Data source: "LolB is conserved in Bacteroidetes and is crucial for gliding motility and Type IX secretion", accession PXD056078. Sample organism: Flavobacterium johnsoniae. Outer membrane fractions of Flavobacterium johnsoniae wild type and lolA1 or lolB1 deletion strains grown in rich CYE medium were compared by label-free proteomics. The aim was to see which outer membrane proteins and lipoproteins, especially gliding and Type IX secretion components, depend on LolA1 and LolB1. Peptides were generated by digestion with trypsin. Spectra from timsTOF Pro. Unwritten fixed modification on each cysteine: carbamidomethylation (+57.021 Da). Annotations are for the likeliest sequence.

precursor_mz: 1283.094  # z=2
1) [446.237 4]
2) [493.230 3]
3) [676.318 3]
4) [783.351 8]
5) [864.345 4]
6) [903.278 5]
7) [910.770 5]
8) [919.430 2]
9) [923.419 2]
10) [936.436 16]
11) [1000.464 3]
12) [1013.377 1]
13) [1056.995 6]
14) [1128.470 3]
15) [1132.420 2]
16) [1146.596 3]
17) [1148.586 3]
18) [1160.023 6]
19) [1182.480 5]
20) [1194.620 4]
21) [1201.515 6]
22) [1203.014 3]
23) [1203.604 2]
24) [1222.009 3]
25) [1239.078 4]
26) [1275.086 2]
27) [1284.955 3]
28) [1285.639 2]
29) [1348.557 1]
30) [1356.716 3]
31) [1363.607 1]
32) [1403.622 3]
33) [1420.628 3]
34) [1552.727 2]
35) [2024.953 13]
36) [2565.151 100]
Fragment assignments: 936.44 [y9], 2024.95 [y19], 783.35 [b6], 1160.02 [y21 2+], 1182.48 [b10-NH3], 446.24 [y5], 1128.47 [b9], 676.32 [y7], 1146.60 [y11], 1203.60 [y12], 919.43 [y9-NH3], 1552.73 [y15]
Putative peptide: VFMYNQMVDAYGPIPYTEAGNGK 90%
Modified residues: none
Explained intensity: 28%
Protein: RagB/SusD domain protein (Fjoh_2044, A5FI96)
Measured neutral mass: 2564.173 Da